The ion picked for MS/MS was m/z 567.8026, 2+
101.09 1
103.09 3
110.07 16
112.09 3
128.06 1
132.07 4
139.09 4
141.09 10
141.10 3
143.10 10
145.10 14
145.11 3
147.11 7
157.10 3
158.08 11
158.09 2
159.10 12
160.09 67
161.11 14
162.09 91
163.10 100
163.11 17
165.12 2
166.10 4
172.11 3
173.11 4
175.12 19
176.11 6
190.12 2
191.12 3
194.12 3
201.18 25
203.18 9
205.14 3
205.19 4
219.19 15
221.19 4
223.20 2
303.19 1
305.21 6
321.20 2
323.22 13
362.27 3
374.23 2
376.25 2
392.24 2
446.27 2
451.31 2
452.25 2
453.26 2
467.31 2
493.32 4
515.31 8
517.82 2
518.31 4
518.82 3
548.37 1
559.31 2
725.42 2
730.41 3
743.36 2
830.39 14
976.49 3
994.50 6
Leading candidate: [iTRAQ8plex]-SC[Carbamidomethyl]HTGLR
Confidence: less likely
Runners-up: none close
Measured neutral mass: 1133.591 Da
What each peak is:
101.09 1 n/a
103.09 3 n/a
110.07 16 immonium H
112.09 3 immonium R-17
128.06 1 n/a
132.07 4 n/a
139.09 4 n/a
141.09 10 n/a
141.10 3 n/a
143.10 10 n/a
145.10 14 n/a
145.11 3 n/a
147.11 7 n/a
157.10 3 n/a
158.08 11 n/a
158.09 2 y1-17
159.10 12 n/a
160.09 67 n/a
161.11 14 n/a
162.09 91 n/a
163.10 100 n/a
163.11 17 n/a
165.12 2 n/a
166.10 4 n/a
172.11 3 n/a
173.11 4 n/a
175.12 19 y1
176.11 6 n/a
190.12 2 n/a
191.12 3 n/a
194.12 3 n/a
201.18 25 n/a
203.18 9 n/a
205.14 3 n/a
205.19 4 n/a
219.19 15 n/a
221.19 4 n/a
223.20 2 n/a
303.19 1 n/a
305.21 6 n/a
321.20 2 n/a
323.22 13 n/a
362.27 3 n/a
374.23 2 n/a
376.25 2 n/a
392.24 2 b1
446.27 2 y4
451.31 2 n/a
452.25 2 n/a
453.26 2 n/a
467.31 2 n/a
493.32 4 n/a
515.31 8 n/a
517.82 2 n/a
518.31 4 n/a
518.82 3 n/a
548.37 1 n/a
559.31 2 n/a
725.42 2 n/a
730.41 3 n/a
743.36 2 y6
830.39 14 n/a
976.49 3 n/a
994.50 6 n/a

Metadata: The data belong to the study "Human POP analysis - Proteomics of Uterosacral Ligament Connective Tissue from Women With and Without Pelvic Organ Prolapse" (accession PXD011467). Species sampled: Homo sapiens. Conditions of this sample: material: uterosacral ligament connective tissue. The digest was prepared with trypsin. The mass spectrometer was Q Exactive.